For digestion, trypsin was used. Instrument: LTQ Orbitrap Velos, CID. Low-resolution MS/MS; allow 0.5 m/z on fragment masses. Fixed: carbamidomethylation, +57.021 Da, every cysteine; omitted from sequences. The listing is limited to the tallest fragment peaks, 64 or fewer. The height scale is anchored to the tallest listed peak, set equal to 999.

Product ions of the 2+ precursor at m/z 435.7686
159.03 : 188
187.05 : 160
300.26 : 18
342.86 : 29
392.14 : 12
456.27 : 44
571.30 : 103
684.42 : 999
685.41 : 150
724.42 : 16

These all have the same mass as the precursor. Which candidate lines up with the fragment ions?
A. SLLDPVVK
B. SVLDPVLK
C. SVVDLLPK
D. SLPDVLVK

B, namely SVLDPVLK. Matched b and y fragment ions: 2 for A, 8 for B, 5 for C and 2 for D.

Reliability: 0.99
Interpreted peaks: 456.27 = y4 | 571.30 = y5 | 684.42 = y6 | 342.86 = y6++ | 187.05 = b2 | 300.26 = b3 | 724.42 = b7 | 159.03 = a2 | 685.41 = y6 M+1